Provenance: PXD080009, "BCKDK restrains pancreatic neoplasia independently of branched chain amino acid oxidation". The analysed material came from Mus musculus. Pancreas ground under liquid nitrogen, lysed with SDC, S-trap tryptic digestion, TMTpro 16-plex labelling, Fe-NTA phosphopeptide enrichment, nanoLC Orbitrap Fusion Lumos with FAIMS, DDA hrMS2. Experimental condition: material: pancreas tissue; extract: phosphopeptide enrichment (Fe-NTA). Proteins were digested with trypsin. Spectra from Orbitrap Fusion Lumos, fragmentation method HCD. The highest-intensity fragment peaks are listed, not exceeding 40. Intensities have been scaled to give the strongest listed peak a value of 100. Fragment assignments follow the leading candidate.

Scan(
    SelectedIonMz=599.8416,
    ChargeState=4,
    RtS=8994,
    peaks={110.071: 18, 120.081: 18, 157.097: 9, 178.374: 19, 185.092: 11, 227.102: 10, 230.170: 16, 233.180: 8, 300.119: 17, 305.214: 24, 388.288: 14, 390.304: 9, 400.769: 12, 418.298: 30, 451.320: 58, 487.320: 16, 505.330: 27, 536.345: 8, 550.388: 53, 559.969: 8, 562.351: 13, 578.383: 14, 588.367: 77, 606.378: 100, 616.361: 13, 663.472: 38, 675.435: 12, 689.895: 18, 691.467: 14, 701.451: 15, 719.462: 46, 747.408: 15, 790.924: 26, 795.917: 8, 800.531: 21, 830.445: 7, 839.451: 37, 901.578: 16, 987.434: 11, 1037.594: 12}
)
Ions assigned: y1 +K[TMTpro] (451.320), y2 +V (550.388), y3 +L (663.472), y4 +H (800.531), y4 2+ (400.769), y5 +T (901.578), y7 2+ +GL (536.345), y8 2+ +C[Carbamidomethyl] (616.361), y9 2+ +F (689.895), y10 2+ +D (747.408), y11 2+ +S (790.924), y12 2+ +P (839.451), y12 3+ (559.969), b1 +[TMTpro]-L (418.298), b2 +S (505.330), b3 +T (606.378), b4 +L (719.462), y12-H2O 2+ (830.445), b2-H2O (487.320), b3-H2O (588.367), b4-H2O (701.451), a1 (390.304), a3 (578.383), a4 (691.467), PS-CO internal (157.097), PS internal (185.092), PSD internal (300.119), Imm-H (110.071), Imm-F (120.081), intact tag (305.214)
Peptide candidates:
* [TMTpro]-LSTLPSDFC[Carbamidomethyl]GLTHLVK[TMTpro] | almost certain
Modifications: a TMTpro tag on the N-terminus, carbamidomethylation on C9 and a TMTpro tag on K16; Precursor error: -2.4 ppm; Bond coverage: 14 of 15; From protein: Leucine-rich repeat-containing protein 59 (Lrrc59, Q922Q8); Organism: Mus musculus; Measured neutral mass: 2395.337 Da